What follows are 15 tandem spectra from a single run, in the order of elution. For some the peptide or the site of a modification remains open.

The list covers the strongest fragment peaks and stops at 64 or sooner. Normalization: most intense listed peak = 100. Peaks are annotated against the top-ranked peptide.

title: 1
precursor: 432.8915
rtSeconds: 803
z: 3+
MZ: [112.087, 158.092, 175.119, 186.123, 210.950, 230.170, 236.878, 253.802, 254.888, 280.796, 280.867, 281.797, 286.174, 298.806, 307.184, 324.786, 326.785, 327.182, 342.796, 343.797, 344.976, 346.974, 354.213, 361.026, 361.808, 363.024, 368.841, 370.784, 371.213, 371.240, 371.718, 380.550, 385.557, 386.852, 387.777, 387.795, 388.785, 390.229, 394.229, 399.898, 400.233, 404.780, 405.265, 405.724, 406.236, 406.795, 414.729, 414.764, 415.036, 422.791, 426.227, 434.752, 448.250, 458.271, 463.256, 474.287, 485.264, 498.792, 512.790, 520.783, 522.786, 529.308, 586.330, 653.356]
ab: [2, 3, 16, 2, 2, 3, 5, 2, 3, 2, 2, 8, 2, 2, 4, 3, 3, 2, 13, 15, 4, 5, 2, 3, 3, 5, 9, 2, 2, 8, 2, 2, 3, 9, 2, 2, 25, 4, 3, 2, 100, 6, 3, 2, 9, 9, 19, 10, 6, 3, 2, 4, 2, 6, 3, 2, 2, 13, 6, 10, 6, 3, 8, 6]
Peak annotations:
y1 +R: 175.119
y3 +PV: 371.240
y3++: 186.123
y4 +S: 458.271
y5 +A: 529.308
y6 +G: 586.330
y7++ +R: 371.718
y1-NH3: 158.092
y3-NH3: 354.213
b4-H3PO4++: 307.184
b6-H3PO4++: 371.213
b7-H3PO4++: 414.729
b8-H3PO4++: 463.256
b9-H3PO4++: 512.790
precursor-H3PO4+++: 400.233
imm(R-NH3): 112.087
tag ion: 230.170
Ranking:
1. (tmt)-T(ph)GSRGASPVR	0.65
2. (tmt)-TGS(ph)RGASPVR	0.35
Same sequence; the site is what is uncertain.
Neutral mass: 1295.653 Da

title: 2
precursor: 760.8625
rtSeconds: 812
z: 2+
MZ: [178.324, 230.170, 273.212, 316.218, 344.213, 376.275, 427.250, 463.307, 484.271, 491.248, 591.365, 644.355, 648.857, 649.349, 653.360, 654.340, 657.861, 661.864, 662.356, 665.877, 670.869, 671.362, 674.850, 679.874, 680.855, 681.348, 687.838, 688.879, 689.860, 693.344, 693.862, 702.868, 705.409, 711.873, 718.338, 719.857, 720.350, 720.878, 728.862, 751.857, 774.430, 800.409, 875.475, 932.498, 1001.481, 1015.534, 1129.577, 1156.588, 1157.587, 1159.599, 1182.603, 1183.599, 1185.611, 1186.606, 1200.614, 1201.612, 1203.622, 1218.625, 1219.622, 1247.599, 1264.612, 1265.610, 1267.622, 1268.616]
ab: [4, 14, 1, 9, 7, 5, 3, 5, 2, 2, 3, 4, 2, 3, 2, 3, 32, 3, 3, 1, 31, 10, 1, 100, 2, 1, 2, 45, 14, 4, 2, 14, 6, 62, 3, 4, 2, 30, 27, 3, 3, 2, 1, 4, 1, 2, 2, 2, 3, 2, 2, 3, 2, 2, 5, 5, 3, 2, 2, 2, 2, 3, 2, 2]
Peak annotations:
y1 +K(tmt): 376.275
y2 +S: 463.307
y3 +Q: 591.365
y4 +N: 705.409
b1 +(tmt)-N: 344.213
b2 +M(ox): 491.248
y5-H3PO4: 774.430
y6-H3PO4: 875.475
y7-H3PO4: 932.498
b2-CH4SO: 427.250
b3-CH4SO: 484.271
b5-H3PO4: 718.338
a1: 316.218
precursor-H3PO4++: 711.873
precursor-CH4SO++: 728.862
precursor-H2O++: 751.857
tag ion: 230.170
Ranking:
1. (tmt)-NM(ox)GTS(ph)NQSK(tmt)	0.85
2. (tmt)-NM(ox)GT(ph)SNQSK(tmt)	0.15
Same sequence; the site is what is uncertain.
Explained intensity: 30%; Backbone bonds with an ion: 6 of 8; Protein's organism: Mus musculus; Neutral mass: 1519.710 Da

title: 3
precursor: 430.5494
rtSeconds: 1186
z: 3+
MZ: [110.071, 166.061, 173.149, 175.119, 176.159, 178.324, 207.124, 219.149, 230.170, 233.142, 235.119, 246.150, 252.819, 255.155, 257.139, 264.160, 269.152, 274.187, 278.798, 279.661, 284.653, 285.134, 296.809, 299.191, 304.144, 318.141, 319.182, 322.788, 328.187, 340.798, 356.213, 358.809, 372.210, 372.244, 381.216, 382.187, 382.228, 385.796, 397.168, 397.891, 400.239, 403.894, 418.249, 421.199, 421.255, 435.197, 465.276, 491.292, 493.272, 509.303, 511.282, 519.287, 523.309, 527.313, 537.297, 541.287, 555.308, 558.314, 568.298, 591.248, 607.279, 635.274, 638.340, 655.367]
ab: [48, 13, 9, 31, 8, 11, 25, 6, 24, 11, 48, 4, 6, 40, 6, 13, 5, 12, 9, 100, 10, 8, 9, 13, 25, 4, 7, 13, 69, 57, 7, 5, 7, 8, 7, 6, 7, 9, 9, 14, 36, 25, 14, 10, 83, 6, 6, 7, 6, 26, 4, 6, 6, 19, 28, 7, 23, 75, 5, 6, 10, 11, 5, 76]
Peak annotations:
y1 +R: 175.119
y2 +V: 274.187
y3 +F: 421.255
y4 +H: 558.314
y4++: 279.661
y5 +P: 655.367
y5++: 328.187
b1 +(tmt)-S(ph): 397.168
b3 +TH: 635.274
b3++: 318.141
b5++ +PH: 435.197
y4-NH3: 541.287
y5-NH3: 638.340
b2-H3PO4: 400.239
b3-H3PO4: 537.297
b3-H3PO4++: 269.152
a3: 607.279
precursor-H3PO4+++: 397.891
internal-HP-CO: 207.124
internal-HP: 235.119
internal-HF-CO: 257.139
internal-HF: 285.134
internal-PHF: 382.187
imm(H): 110.071
tag ion: 230.170
Ranking:
1. (tmt)-S(ph)THPHFVR	0.98
Explained intensity: 61%; Backbone bonds with an ion: 6 of 7; Neutral mass: 1288.626 Da

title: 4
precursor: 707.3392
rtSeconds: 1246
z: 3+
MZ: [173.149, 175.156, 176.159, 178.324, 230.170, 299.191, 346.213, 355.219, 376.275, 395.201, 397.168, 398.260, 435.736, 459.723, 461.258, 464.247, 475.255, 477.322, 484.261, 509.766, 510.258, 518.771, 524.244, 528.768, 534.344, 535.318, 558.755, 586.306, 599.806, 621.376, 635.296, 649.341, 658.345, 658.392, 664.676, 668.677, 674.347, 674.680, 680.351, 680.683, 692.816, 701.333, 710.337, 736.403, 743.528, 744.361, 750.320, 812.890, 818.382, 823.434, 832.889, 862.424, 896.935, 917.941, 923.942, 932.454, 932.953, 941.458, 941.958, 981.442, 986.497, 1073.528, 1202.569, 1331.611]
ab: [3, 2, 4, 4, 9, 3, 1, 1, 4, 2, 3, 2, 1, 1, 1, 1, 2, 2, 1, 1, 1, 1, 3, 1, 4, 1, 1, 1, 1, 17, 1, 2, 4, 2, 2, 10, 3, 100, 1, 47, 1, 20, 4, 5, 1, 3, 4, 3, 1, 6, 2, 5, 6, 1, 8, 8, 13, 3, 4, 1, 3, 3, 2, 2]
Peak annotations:
y1 +K(tmt): 376.275
y2 +T: 477.322
y3 +G: 534.344
y4 +S: 621.376
y5 +D: 736.403
y6 +S: 823.434
y7 +Y: 986.497
y8 +S: 1073.528
y9 +E: 1202.569
y10 +E: 1331.611
y11++ +R: 744.361
y12++ +H: 812.890
y13++ +V: 862.424
b1 +(tmt)-S(ph): 397.168
b4++ +VHR: 395.201
b5++ +E: 459.723
b6++ +E: 524.244
b10++: 750.320
b2-H3PO4: 398.260
b3-H3PO4: 535.318
b4-H3PO4++: 346.213
b6-H3PO4++: 475.255
b7-H3PO4++: 518.771
b7-H2O++: 558.755
precursor-H3PO4+++: 674.680
precursor-H2O+++: 701.333
tag ion: 230.170
Ranking:
1. (tmt)-S(ph)VHREESYSDSGTK(tmt)	0.99
Explained intensity: 58%; Backbone bonds with an ion: 13 of 13; Protein's organism: Mus musculus; Neutral mass: 2118.996 Da

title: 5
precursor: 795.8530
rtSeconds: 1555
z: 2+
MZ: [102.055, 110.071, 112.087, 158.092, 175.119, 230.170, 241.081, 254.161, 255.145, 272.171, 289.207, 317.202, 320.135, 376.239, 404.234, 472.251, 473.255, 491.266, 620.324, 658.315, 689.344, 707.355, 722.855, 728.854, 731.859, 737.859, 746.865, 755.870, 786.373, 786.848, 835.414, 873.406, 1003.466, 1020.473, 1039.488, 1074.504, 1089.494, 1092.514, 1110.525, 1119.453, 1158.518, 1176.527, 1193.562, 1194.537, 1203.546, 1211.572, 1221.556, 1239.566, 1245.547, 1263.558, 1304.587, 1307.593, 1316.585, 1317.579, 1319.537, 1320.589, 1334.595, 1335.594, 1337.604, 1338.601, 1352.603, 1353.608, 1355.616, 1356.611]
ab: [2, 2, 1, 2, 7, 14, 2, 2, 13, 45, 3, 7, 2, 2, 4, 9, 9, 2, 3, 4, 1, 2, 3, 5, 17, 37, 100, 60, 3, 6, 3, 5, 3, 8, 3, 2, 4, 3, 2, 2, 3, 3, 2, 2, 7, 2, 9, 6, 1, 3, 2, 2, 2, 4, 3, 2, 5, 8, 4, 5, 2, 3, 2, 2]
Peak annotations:
y1 +R: 175.119
y2 +P: 272.171
y4 +AE: 472.251
y6 +GE: 658.315
y7 +Q: 786.373
y8 +S: 873.406
y9 +F: 1020.473
b1 +(tmt)-S: 317.202
b2 +S: 404.234
b8: 1119.453
b10 +AE: 1319.537
y1-NH3: 158.092
y2-H2O: 254.161
y2-NH3: 255.145
y10-H3PO4: 1089.494
y11-H3PO4: 1176.527
b3-H3PO4: 473.255
b4-H3PO4: 620.324
b5-H3PO4: 707.355
b6-H3PO4: 835.414
b9-H3PO4: 1092.514
b10-H3PO4: 1221.556
a1: 289.207
a2: 376.239
precursor-H3PO4++: 746.865
precursor-H2O++: 786.848
imm(E): 102.055
imm(R-NH3): 112.087
tag ion: 230.170
Ranking:
1. (tmt)-SSS(ph)FSQGEAEPR	0.98
Explained intensity: 57%; Backbone bonds with an ion: 9 of 11; Protein's organism: Mus musculus; Neutral mass: 1589.691 Da

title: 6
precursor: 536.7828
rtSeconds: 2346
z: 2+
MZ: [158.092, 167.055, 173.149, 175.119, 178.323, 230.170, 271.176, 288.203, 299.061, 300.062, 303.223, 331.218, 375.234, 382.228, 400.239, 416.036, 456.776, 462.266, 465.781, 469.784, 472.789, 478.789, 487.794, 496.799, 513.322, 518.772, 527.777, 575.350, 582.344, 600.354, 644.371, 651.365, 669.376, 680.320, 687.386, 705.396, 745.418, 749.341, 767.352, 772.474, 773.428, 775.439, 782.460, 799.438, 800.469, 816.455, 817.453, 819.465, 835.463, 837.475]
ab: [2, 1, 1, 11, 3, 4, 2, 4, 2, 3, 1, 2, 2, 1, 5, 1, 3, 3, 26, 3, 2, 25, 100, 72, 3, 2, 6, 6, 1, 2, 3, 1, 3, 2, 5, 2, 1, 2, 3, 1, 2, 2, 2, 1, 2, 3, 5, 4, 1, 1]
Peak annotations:
y1 +R: 175.119
y2 +L: 288.203
y3 +S: 375.234
y4 +S: 462.266
y5 +L: 575.350
b1 +(tmt)-T: 331.218
y1-NH3: 158.092
y2-NH3: 271.176
y6-H3PO4: 644.371
b2-H3PO4: 400.239
b3-H3PO4: 513.322
b4-H3PO4: 600.354
b4-H2O: 680.320
b5-H3PO4: 687.386
b5-H2O: 767.352
b6-H3PO4: 800.469
a1: 303.223
precursor-H3PO4++: 487.794
precursor-H2O++: 527.777
tag ion: 230.170
Ranking:
1. (tmt)-TS(ph)LSSLR	0.98
Explained intensity: 48%; Backbone bonds with an ion: 6 of 6; Protein's organism: Mus musculus; Neutral mass: 1071.551 Da

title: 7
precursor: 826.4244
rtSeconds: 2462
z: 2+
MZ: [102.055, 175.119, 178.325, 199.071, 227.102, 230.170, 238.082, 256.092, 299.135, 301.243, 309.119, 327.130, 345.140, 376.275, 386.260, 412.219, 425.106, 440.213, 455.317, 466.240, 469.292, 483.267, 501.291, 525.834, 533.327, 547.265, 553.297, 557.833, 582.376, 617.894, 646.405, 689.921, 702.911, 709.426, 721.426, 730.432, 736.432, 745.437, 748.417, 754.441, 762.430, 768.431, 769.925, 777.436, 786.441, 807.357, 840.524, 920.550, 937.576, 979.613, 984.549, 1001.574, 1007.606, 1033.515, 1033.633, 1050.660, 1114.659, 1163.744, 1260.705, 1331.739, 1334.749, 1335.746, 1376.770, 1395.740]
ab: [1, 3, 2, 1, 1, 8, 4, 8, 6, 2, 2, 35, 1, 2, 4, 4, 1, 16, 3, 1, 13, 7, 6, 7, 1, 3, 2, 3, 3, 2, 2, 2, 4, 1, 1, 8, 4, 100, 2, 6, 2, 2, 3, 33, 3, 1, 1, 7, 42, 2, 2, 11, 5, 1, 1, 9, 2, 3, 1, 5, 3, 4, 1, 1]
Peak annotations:
y1 +R: 175.119
y4 +PQM(ox): 547.265
y6 +PK(tmt): 1001.574
y6++: 501.291
y7 +L: 1114.659
y7++: 557.833
b4: 425.106
b8++: 553.297
y4-CH4SO: 483.267
y5-CH4SO: 840.524
y6-CH4SO: 937.576
y6-NH3: 984.549
y6-CH4SO++: 469.292
y7-CH4SO: 1050.660
y7-CH4SO++: 525.834
y8-CH4SO: 1163.744
b2-H3PO4: 199.071
b3-H3PO4: 256.092
b4-H3PO4: 327.130
b5-H3PO4: 440.213
b8-H3PO4: 1007.606
precursor-H3PO4++: 777.436
tag ion: 230.170
Ranking:
1. (ac)-S(ph)SGALLPK(tmt)PQM(ox)R	0.80
2. (ac)-SS(ph)GALLPK(tmt)PQM(ox)R	0.20
Same sequence; the site is what is uncertain.
Protein's organism: Mus musculus; Neutral mass: 1650.834 Da

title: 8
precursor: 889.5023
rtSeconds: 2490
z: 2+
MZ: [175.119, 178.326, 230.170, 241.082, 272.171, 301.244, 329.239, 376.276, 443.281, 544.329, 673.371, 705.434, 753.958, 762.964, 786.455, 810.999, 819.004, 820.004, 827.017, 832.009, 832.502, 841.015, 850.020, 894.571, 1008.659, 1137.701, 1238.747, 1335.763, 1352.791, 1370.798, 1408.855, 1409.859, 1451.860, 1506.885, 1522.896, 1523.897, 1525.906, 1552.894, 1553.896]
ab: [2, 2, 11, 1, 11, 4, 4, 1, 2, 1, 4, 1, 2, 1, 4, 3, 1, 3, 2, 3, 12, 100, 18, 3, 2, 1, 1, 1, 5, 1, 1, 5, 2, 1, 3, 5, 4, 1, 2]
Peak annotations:
y1 +R: 175.119
y2 +P: 272.171
b1 +(tmt)-V: 329.239
b2 +N: 443.281
b3 +T: 544.329
b4 +E: 673.371
b5 +L: 786.455
y6-H3PO4: 894.571
b9-H3PO4: 1408.855
a1: 301.244
tag ion: 230.170
Ranking:
1. (tmt)-VNTELPVK(tmt)S(ph)PR	0.99
Explained intensity: 20%; Backbone bonds with an ion: 7 of 10; Protein's organism: Mus musculus; Neutral mass: 1776.990 Da

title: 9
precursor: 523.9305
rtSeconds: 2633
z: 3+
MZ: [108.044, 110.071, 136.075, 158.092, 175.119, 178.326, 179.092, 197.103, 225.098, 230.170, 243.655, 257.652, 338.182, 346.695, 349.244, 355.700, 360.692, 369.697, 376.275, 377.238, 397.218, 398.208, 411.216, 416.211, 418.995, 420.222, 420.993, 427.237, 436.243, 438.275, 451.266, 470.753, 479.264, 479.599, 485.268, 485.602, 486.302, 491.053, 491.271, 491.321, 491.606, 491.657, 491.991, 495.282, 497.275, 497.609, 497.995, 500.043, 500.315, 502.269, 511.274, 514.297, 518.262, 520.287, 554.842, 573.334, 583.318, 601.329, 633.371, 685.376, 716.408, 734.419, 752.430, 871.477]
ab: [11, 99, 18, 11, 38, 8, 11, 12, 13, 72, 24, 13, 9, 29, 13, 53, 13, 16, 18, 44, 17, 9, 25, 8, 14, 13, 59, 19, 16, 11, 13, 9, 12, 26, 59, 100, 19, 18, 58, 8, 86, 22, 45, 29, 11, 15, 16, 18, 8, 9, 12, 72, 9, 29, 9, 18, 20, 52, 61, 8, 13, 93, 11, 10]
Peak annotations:
y1 +R: 175.119
y2 +Y: 338.182
y3 +L: 451.266
b1 +(tmt)-F: 377.238
b2 +H: 514.297
b2++: 257.652
b3 +S: 601.329
b4++ +H: 369.697
b5++ +T: 420.222
y1-NH3: 158.092
y4-H3PO4: 520.287
y5-H3PO4: 633.371
y6-H3PO4: 734.419
y7-H3PO4: 871.477
y7-H3PO4++: 436.243
b3-H2O: 583.318
b4-H2O++: 360.692
b5-H2O++: 411.216
b7-H3PO4++: 511.274
a1: 349.244
a2: 486.302
a3: 573.334
precursor-H3PO4+++: 491.271
internal-HS-CO: 197.103
internal-HS: 225.098
imm(H): 110.071
imm(Y): 136.075
tag ion: 230.170
precursor-H3PO4+++ iso1: 491.606
Ranking:
1. (tmt)-FHSHTLS(ph)LYR	0.99
Explained intensity: 57%; Backbone bonds with an ion: 8 of 9; Protein's organism: Mus musculus; Neutral mass: 1568.770 Da

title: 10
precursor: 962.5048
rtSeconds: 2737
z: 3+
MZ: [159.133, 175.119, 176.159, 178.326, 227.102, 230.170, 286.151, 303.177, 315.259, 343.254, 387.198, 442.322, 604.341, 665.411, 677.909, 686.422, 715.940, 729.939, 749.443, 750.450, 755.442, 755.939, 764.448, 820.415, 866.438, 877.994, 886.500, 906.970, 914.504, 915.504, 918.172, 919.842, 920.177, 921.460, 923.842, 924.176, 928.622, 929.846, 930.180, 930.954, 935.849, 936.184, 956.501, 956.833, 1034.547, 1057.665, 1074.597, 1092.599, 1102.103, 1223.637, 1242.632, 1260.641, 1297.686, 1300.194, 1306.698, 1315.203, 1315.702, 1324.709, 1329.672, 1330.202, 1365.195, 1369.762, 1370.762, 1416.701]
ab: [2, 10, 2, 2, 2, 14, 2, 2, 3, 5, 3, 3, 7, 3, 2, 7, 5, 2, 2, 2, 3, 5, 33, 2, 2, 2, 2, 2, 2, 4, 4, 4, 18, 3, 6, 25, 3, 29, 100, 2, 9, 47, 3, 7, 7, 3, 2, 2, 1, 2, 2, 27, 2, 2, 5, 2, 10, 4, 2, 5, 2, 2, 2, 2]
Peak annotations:
y1 +R: 175.119
y2 +Q: 303.177
y5 +SLT: 604.341
y7 +SE: 820.415
y8 +T: 921.460
y9 +L: 1034.547
y11 +PE: 1260.641
b1 +(tmt)-L: 343.254
b2 +V: 442.322
b4 +K(tmt)E: 928.622
b5 +E: 1057.665
b8++ +SAR: 686.422
b9++ +S: 729.939
y2-NH3: 286.151
y3-NH3: 387.198
y11-H2O: 1242.632
y12-H3PO4: 1329.672
y13-H3PO4: 1416.701
b8-NH3++: 677.909
b10-H3PO4++: 764.448
b16-H3PO4++: 1092.599
a1: 315.259
precursor-H3PO4+++: 929.846
precursor-H2O+++: 956.501
precursor-NH3+++: 956.833
tag ion: 230.170
Ranking:
1. (tmt)-LVK(tmt)EESARSS(ph)PELTSESLTQR	0.99
Explained intensity: 38%; Backbone bonds with an ion: 13 of 20; Protein's organism: Mus musculus; Neutral mass: 2884.493 Da

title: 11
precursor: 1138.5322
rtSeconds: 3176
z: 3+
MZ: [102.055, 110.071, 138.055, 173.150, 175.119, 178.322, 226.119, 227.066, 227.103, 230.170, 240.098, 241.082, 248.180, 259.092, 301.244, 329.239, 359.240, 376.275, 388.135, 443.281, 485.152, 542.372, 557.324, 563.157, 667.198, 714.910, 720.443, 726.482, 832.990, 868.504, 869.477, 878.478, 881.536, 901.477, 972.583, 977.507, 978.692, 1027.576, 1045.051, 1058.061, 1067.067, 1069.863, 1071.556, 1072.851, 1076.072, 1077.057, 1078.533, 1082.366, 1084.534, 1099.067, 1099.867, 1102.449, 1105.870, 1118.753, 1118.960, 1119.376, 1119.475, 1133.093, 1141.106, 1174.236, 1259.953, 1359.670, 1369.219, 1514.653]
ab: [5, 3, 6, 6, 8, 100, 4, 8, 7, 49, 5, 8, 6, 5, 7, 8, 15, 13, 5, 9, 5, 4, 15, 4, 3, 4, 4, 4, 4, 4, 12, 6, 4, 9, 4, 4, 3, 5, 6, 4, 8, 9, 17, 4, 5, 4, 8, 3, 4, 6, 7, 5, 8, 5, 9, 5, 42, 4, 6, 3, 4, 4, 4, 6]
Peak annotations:
y1 +R: 175.119
y3 +AI: 359.240
y9: 1071.556
y10++ +K(tmt): 714.910
y13++ +PEM(ox): 901.477
b1 +(tmt)-V: 329.239
b2 +N: 443.281
b3 +N: 557.324
b9: 1119.475
y13-CH4SO++: 869.477
y17-H3PO4++: 1099.067
b9-NH3: 1102.449
b13-H3PO4: 1514.653
a1: 301.244
precursor-H3PO4+++: 1105.870
internal-PGGC(mmts)SD: 563.157
imm(E): 102.055
imm(H): 110.071
tag ion: 230.170
Ranking:
1. (tmt)-VNNPGGC(mmts)SDPQTS(ph)PEM(ox)K(tmt)PHSYLDAIR	0.80
2. (tmt)-VNNPGGC(mmts)SDPQT(ph)SPEM(ox)K(tmt)PHSYLDAIR	0.10
Same sequence; the site is what is uncertain.
Protein's organism: Mus musculus; Neutral mass: 3412.575 Da

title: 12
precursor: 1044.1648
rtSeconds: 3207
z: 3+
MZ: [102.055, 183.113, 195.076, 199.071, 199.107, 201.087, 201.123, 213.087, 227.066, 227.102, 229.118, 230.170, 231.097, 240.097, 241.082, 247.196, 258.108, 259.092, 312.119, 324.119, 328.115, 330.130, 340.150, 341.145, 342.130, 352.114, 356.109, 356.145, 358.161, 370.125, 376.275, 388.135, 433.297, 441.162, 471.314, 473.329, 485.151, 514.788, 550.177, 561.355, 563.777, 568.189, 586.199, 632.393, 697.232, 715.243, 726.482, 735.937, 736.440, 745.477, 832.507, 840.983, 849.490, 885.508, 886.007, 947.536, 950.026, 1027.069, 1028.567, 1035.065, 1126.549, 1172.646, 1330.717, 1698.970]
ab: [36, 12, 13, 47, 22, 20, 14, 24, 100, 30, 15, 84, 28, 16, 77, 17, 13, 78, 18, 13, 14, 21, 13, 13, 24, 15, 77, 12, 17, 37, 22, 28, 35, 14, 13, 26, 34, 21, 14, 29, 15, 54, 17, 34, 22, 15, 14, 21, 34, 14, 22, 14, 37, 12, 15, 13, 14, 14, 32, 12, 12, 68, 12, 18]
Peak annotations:
y1 +K(tmt): 376.275
y2 +G: 433.297
y3 +Q: 561.355
y4 +A: 632.393
y5 +L: 745.477
y6 +S: 832.507
y7 +D: 947.536
y9 +PQ: 1172.646
y11 +SA: 1330.717
b8: 1126.549
b8++: 563.777
b8-H3PO4: 1028.567
b8-H3PO4++: 514.788
imm(E): 102.055
tag ion: 230.170
Ranking:
1. (tmt)-RISSSS(ph)AQPC(mmts)VEEASAPQDSLAQGK(tmt)	0.30
2. (tmt)-RISSS(ph)SAQPC(mmts)VEEASAPQDSLAQGK(tmt)	0.25
3. (tmt)-RISS(ph)SSAQPC(mmts)VEEASAPQDSLAQGK(tmt)	0.20
4. (tmt)-RIS(ph)SSSAQPC(mmts)VEEASAPQDSLAQGK(tmt)	0.15
Same sequence; the site is what is uncertain.
Protein's organism: Mus musculus; Neutral mass: 3129.473 Da

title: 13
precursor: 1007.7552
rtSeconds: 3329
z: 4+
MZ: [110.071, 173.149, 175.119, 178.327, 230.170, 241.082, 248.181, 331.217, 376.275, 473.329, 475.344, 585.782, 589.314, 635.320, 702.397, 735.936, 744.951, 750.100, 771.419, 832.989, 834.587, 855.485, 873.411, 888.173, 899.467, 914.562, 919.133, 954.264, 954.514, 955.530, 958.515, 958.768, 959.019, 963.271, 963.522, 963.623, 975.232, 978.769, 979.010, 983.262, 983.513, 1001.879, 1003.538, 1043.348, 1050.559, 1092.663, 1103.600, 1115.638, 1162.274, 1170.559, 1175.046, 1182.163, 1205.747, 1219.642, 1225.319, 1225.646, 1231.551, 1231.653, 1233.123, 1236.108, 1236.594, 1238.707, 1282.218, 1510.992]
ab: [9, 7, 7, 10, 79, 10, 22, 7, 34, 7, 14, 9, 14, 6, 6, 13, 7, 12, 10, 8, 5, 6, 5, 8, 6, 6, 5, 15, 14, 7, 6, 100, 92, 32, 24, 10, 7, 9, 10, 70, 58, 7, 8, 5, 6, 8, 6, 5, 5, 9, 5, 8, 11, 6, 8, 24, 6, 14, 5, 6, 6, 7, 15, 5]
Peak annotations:
y1 +K(tmt): 376.275
y3 +TK(tmt): 834.587
y4 +E: 963.623
y5 +E: 1092.663
y6 +L: 1205.747
y8++ +HQ: 735.936
y9++ +K(tmt): 914.562
y12+++ +EQY: 750.100
y13++ +D: 1182.163
y14++ +L: 1238.707
y15++ +S: 1282.218
y16+++ +V: 888.173
b1 +(tmt)-T: 331.217
b4 +GSN: 589.314
b5 +I: 702.397
y12-H2O++: 1115.638
b6-H3PO4: 771.419
precursor-H3PO4++++: 983.262
imm(H): 110.071
tag ion: 230.170
precursor-H3PO4++++ iso1: 983.513
Ranking:
1. (tmt)-TGSNIS(ph)GASS(ph)DVSLDEQYK(tmt)HQLEETK(tmt)K(tmt)	0.45
2. (tmt)-TGSNIS(ph)GAS(ph)SDVSLDEQYK(tmt)HQLEETK(tmt)K(tmt)	0.40
3. (tmt)-TGSNIS(ph)GASSDVS(ph)LDEQYK(tmt)HQLEETK(tmt)K(tmt)	0.05
Same sequence; the site is what is uncertain.
Protein's organism: Mus musculus; Neutral mass: 4026.992 Da

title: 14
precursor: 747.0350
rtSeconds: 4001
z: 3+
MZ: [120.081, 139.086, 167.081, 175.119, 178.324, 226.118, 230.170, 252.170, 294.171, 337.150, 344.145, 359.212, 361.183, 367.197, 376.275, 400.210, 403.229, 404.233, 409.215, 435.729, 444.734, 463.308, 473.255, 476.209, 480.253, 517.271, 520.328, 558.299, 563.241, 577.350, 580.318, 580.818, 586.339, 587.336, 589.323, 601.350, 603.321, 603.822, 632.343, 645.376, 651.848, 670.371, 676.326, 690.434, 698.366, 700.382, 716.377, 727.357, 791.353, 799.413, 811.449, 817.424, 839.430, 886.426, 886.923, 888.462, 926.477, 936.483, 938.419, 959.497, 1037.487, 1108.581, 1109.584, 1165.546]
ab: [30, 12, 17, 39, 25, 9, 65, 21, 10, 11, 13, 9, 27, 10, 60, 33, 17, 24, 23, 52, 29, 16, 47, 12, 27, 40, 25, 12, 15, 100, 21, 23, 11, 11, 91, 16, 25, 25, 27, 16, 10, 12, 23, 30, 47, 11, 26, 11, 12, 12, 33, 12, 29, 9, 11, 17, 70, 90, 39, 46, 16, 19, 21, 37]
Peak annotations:
y1 +K(tmt): 376.275
y2 +S: 463.308
y3 +G: 520.328
y4 +G: 577.350
y5 +L: 690.434
y6 +C(mmts): 839.430
y7 +P: 936.483
y8++ +P: 517.271
b1 +(tmt)-E: 359.212
b2 +N: 473.255
b4 +PQ: 698.366
b5 +L: 811.449
b6 +D: 926.477
b8-H3PO4: 1108.581
a4: 670.371
tag ion: 230.170
b8-H3PO4 iso1: 1109.584
Ranking:
1. (tmt)-ENPQLDIS(ph)PPC(mmts)LGGSK(tmt)	0.99
Explained intensity: 41%; Backbone bonds with an ion: 13 of 15; Protein's organism: Mus musculus; Neutral mass: 2238.083 Da

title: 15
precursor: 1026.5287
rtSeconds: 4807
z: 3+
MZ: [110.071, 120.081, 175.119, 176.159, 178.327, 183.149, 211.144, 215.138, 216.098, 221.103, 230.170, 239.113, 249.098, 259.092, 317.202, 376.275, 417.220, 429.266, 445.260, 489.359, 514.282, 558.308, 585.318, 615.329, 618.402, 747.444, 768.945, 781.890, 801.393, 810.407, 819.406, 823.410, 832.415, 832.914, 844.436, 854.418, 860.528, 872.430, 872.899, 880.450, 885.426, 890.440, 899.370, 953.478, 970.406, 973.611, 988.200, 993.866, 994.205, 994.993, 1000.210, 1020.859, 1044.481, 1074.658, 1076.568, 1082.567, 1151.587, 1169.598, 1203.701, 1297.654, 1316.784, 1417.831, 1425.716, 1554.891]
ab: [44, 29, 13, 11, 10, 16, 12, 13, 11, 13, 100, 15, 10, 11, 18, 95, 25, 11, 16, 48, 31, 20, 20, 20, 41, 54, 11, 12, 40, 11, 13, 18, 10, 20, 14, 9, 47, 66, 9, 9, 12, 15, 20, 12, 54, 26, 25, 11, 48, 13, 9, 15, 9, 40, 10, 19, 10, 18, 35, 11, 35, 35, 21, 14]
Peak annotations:
y1 +K(tmt): 376.275
y2 +I: 489.359
y3 +E: 618.402
y4 +E: 747.444
y5 +L: 860.528
y6 +L: 973.611
y7 +T: 1074.658
y8 +E: 1203.701
y9 +L: 1316.784
y10 +T: 1417.831
y11 +H: 1554.891
b1 +(tmt)-S: 317.202
b2 +Q: 445.260
b6: 899.370
b7 +A: 970.406
y11-H2O++: 768.945
b3-H3PO4: 514.282
b4-H3PO4: 585.318
b6-H3PO4: 801.393
b7-H3PO4: 872.430
b9-H3PO4: 1082.567
b10-H3PO4: 1169.598
b11-H3PO4: 1297.654
b12-H3PO4: 1425.716
b13-H3PO4++: 781.890
b14-H3PO4++: 832.415
b16-H3PO4++: 953.478
b17-NH3++: 1044.481
precursor-H3PO4+++: 993.866
precursor-NH3+++: 1020.859
internal-PL-CO: 183.149
internal-PL: 211.144
internal-TL: 215.138
internal-SQ: 216.098
internal-HT-H2O: 221.103
internal-HT: 239.113
internal-EE: 259.092
imm(H): 110.071
tag ion: 230.170
b14-H3PO4++ iso1: 832.914
Ranking:
1. (tmt)-SQS(ph)ASEAPLSQQHTLETLLEEIK(tmt)	0.75
2. (tmt)-SQSAS(ph)EAPLSQQHTLETLLEEIK(tmt)	0.20
Same sequence; the site is what is uncertain.
Protein's organism: Mus musculus; Neutral mass: 3076.564 Da

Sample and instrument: The sample analysed here came from Mus musculus. Experimental condition: strain: C57BL/6J; material: quadriceps muscle; extract: TiO2 phosphopeptide enrichment (acetyl-lysine flow-through); sex: female; mixed groups: young, aged, aged + Corylin, pooled reference. The sample was digested using trypsin. The measurements were made on Orbitrap Fusion Lumos.